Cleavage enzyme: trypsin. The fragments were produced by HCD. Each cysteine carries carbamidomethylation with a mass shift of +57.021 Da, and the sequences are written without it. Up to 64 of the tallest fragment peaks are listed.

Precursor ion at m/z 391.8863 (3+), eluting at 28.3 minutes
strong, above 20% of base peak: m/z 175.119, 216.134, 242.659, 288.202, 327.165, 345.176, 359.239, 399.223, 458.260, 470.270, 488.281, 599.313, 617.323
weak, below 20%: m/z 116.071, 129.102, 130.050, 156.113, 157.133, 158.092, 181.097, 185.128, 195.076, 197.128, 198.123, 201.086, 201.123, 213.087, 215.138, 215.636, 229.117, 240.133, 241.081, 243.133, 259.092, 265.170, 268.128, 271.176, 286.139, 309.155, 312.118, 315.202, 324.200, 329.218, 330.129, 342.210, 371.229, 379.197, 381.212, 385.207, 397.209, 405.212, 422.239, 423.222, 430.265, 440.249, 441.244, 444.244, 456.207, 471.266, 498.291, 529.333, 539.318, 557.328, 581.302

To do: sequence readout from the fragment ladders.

From precursor m/z 391.8863 and charge 3+, the neutral mass comes to 1172.637 Da.

y series | from C-terminus | start H2O + H+ (19.018):
y1 175.119: +156.101 = R
y2 288.202: +113.083 = L/I
y3 359.239: +71.037 = A
y4 488.281: +129.042 = E
y5 617.323: +129.042 = E
Remaining mass between the last y ion and MH+: 556.32 = residues not identified by this step

The b series goes from the N-terminus, and its starting value is a proton (1.007):
b2 216.134: +215.127 = a gap that fits K + S (order open)
b3 345.176: +129.042 = E
b4 458.260: +113.084 = L/I
b5 557.328: +99.068 = V

Combined: [215.127]ELVEEALR. These steps give only the mass of each gap. Any L could be I.

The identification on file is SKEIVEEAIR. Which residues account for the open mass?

SK accounts for the 215.127 gap (calc. 215.127).
Calculated mass 1172.640 Da; observed 1172.637 Da.

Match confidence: firm
Assignments: y1 at 175.119, y2 at 288.202, y3 at 359.239, y4 at 488.281, y5 at 617.323, b2 at 216.134, b3 at 345.176, b4 at 458.260, b5 at 557.328, y1-NH3 at 158.092, y2-NH3 at 271.176, y3-NH3 at 342.210, y4-H2O at 470.270, y5-H2O at 599.313, b2-H2O at 198.123, b3-H2O at 327.165, b4-H2O at 440.249, b5-H2O at 539.318, a4 at 430.265, a5 at 529.333, int(AI-CO) at 157.133, int(AI) at 185.128, int(EA) at 201.086, int(VE-CO) at 201.123, int(EI-CO) at 215.138, int(VE) at 229.117, int(EE-H2O) at 241.081, int(EI) at 243.133, int(EE) at 259.092, int(EEA-H2O) at 312.118, int(EEA) at 330.129, int(KEI) at 371.229